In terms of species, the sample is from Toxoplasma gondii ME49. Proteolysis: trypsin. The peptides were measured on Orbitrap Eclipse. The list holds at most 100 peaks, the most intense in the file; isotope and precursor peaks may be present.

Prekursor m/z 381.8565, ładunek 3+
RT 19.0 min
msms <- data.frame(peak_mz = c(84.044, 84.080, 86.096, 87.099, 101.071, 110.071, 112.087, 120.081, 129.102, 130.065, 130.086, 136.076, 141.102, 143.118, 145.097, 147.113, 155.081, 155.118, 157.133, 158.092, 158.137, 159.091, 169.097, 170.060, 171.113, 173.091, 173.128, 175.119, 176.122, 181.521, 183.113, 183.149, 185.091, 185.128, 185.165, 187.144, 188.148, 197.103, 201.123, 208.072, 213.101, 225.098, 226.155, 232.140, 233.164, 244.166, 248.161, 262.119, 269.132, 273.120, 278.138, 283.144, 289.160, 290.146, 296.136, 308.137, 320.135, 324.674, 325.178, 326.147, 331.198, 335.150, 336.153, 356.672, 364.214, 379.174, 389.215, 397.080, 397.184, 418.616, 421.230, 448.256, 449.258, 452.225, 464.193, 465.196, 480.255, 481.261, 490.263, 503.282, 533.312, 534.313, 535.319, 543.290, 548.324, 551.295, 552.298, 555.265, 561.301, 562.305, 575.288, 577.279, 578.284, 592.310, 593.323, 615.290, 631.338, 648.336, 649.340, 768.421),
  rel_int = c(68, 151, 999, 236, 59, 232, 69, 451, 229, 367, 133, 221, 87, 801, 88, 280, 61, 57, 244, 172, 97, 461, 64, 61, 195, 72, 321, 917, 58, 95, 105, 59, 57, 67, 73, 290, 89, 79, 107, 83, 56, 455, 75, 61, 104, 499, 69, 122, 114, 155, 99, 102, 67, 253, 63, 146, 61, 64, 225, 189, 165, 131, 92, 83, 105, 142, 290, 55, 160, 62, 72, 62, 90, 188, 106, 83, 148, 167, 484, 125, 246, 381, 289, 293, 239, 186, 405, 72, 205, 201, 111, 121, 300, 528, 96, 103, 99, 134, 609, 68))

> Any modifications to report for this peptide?
Nope.

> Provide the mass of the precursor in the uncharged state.
The neutral mass is 1142.548 Da, from (m/z − 1.00728) × 3.

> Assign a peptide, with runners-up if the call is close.
1. SHTAWATVDR [99%]

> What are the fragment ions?
* 175.119 = y1+
* 490.263 = y4+
* 159.091 = immonium W
* 225.098 = b2+
* 543.290 = y5-H2O+
* 389.215 = y3+
* 290.146 = y2+
* 110.071 = immonium H
* 561.301 = y5+
* 326.147 = b3+
* 158.092 = y1-NH3+
* 397.184 = b4+
* 273.120 = y2-NH3+
* 308.137 = b3-H2O+
* 379.174 = b4-H2O+
* 197.103 = a2+
* 112.087 = immonium R-NH3
* 176.122 = y1+ 13C

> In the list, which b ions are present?
b2, b3 and b4.

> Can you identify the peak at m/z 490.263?
m/z 490.263 is labelled y4+, which refers to the last 4 residues (TVDR), charge 1+.